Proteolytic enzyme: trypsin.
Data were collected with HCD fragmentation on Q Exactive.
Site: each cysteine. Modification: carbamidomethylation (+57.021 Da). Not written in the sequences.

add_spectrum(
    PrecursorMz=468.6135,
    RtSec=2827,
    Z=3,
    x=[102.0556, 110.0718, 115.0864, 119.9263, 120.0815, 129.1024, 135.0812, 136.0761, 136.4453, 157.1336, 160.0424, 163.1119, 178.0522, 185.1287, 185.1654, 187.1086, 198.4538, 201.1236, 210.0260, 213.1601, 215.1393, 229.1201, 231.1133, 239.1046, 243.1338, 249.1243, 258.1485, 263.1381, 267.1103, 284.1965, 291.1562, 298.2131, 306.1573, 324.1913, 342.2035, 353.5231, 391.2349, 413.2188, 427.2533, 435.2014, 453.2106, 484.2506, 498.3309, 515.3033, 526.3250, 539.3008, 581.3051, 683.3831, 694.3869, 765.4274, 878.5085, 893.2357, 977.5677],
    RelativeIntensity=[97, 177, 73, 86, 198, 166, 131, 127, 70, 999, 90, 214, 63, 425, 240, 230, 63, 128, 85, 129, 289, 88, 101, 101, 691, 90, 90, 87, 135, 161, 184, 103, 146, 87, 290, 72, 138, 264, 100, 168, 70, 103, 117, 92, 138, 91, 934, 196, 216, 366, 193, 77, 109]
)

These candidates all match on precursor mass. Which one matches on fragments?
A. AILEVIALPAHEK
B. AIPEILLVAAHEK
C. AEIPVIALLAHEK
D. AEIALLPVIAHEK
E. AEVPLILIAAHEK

A, sequence AILEVIALPAHEK. Looking at matched b and y ions, we get 12 for A, 3 for B, 3 for C, 2 for D and 3 for E.

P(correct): 0.99
Annotated peaks: {"a2": 157.13, "y5": 581.31, "int(LE)": 243.13, "b2": 185.13, "y7": 765.43, "int(LEV)": 342.20, "int(LE-CO)": 215.14, "y3": 413.22, "int(VI-CO)": 185.17, "y6": 694.39, "y8": 878.51, "y5²⁺": 291.16, "immonium H": 110.07, "int(PAHE)": 435.20, "y1-H2O": 129.10, "int(VIA)": 284.20, "int(PAH)": 306.16, "b5": 526.33, "int(HE)": 267.11, "int(VI)": 213.16, "int(EV-CO)": 201.12, "a5": 498.33, "y9": 977.57, "y4": 484.25, "b3": 298.21, "b4": 427.25, "immonium E": 102.06, "y2-H2O": 258.15, "int(EV)": 229.12, "int(LEV-H2O)": 324.19}